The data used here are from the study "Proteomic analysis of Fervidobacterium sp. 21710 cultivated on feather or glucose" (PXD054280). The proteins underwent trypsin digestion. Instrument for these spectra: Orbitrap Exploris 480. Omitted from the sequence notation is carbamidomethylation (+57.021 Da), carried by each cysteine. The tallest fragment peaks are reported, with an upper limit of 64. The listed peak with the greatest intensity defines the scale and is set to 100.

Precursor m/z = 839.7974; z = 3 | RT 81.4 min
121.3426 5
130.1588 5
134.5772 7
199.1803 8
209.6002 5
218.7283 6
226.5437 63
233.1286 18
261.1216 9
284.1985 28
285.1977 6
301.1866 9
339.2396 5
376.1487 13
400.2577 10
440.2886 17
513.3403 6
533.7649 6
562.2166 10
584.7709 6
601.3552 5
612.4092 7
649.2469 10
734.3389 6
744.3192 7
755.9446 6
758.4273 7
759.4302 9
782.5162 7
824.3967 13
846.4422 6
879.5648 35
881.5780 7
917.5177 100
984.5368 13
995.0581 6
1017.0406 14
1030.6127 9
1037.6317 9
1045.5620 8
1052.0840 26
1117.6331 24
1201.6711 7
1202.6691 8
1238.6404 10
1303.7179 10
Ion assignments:
ion	m/z
y3	301.19
y4	400.26
y5	513.34
y6	612.41
y8	782.52
y9	879.56
y9 2+	440.29
y11	1037.63
y21 2+	1052.08
y24 2+	1202.67
b3	284.20
b12	1238.64
Suggested sequence: LGIMPPVRDSGDLEGTPGIVIVGPK
ID confidence: 90%
Mods: none | Elemental formula: C112H189N29O34S | Monoisotopic mass: 2516.3672 Da | Share of listed intensity explained: 28% | Bond coverage: 11 of 24 | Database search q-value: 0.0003 | Observed mass: 2516.370 Da